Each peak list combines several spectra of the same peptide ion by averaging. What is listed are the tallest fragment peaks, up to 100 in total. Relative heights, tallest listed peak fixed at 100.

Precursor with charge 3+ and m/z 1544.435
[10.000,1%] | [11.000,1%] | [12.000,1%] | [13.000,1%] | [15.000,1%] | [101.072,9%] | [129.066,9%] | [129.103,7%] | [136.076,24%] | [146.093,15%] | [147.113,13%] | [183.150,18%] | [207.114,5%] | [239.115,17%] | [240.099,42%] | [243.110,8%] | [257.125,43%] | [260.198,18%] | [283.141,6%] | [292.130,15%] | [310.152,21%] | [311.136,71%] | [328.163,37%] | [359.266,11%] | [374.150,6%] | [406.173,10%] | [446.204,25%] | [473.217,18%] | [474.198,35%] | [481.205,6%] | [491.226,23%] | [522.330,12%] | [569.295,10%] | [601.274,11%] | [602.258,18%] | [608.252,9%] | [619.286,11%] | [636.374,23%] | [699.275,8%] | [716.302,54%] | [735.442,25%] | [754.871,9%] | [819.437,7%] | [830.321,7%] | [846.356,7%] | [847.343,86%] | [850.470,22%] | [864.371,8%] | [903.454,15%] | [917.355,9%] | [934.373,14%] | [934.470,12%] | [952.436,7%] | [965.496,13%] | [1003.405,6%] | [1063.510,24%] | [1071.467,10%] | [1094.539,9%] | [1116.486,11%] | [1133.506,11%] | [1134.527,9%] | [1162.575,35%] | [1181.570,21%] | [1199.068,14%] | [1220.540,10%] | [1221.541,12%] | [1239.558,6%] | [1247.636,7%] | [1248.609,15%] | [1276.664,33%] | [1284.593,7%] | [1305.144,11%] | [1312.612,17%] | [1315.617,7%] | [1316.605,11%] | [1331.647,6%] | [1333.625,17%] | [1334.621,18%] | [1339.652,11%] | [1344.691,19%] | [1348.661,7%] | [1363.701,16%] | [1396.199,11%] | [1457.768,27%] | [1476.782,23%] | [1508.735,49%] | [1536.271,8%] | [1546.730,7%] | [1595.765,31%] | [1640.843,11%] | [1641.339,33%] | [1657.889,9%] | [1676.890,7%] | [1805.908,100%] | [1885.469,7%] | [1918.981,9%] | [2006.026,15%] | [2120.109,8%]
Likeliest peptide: QQAYQNMSSLSLPITEQIHDEVISLPISPVMSEDDVNYVIK
How sure: 99%
Modifications: none; Formula: C203H324N50O69S2; Calculated mass: 4630.2823 Da; Matched intensity: 71%; Order not fixed by the main ion series: N6-M7, S8-L12, P13-I23, P26-I27, P29-V30
Marked peaks: 1805.91 (y16); 847.34 (b7-NH3); 311.14 (b3-NH3); 716.30 (b6-NH3); 1508.74 (y13); 257.13 (b2); 240.10 (b2-NH3); 328.16 (b3); 474.20 (b4-NH3); 1641.34 (y29++ 13C); 1595.77 (y14); 735.44 (y6); 136.08 (imm. Y); 636.37 (y5); 491.23 (b4); 850.47 (y7); 310.15 (b3-H2O); 1181.57 (y10); 473.22 (b4-H2O); 1334.62 (b12-H2O 13C); 602.26 (b5-NH3); 260.20 (y2); 239.12 (b2-H2O); 1312.61 (y11); 1333.63 (b12-H2O); 903.45 (y16++); 292.13 (internal YQ); 2006.03 (y18); 1199.07 (b21-NH3++); 934.37 (b8-NH3); 965.50 (y8); 147.11 (y1); 522.33 (y4); 1221.54 (b11-H2O 13C); 1640.84 (y29++); 601.27 (b5-H2O); 359.27 (y3); 619.29 (b5); 1305.14 (b23-NH3++); 1133.51 (b10-H2O); 406.17 (internal YQN); 1220.54 (b11-H2O); 569.30 (internal PITEQ); 101.07 (a1); 1918.98 (y17); 754.87 (y13++); 1134.53 (b10-H2O 13C); 1094.54 (y9); 864.37 (b7); 243.11 (internal QN); 129.10 (y1-H2O); 846.36 (b7-H2O); 1348.66 (b24-NH3++); 374.15 (internal QNM); 481.21 (internal HDEV)

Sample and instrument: Organism(s): Escherichia coli. Note that fragmentation was by HCD.